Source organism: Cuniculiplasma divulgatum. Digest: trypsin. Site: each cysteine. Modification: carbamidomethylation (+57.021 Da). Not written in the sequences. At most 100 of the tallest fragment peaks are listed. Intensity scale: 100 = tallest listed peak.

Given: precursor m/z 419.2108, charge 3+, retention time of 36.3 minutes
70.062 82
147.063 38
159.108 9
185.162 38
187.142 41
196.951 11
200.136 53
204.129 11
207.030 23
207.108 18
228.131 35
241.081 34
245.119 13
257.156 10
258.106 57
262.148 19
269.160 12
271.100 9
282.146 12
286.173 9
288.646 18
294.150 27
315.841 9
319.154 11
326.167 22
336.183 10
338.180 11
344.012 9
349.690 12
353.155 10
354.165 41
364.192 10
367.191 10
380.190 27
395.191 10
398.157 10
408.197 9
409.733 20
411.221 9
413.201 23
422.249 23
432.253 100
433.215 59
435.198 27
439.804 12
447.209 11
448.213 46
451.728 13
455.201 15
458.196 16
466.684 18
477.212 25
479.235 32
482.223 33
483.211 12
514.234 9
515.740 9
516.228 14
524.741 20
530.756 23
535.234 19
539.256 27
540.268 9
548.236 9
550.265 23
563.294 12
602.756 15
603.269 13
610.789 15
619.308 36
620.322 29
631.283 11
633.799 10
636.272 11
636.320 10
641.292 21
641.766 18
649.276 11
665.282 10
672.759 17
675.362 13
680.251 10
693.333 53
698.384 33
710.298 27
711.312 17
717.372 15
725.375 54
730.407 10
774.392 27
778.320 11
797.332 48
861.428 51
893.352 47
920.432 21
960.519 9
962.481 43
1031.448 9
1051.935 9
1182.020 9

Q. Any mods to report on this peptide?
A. No, none to report.

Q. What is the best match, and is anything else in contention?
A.
  VGHTSGPGMGISR 99%

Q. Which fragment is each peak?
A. 262.148 is y2, 413.201 is precursor-H2O^3, 432.253 is y4, 539.256 is b6, 550.265 is y11^2, 563.294 is y5, 620.322 is y6, 636.320 is b7, 693.333 is b8, 717.372 is y7, 774.392 is y8, 861.428 is y9, 962.481 is y10

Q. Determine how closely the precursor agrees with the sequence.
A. The calculated m/z is 419.2119, so the error is -2.7 ppm.

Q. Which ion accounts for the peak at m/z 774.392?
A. mz=774.392; ion=y8; description=the last 8 residues (GPGMGISR), charge 1+

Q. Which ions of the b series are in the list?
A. b6, b7 and b8.

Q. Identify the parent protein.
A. 50S ribosomal protein L4 (CSP5_1579, A0A1N5VYQ2), residues 57 to 69; number of other genes with the same peptide: 1.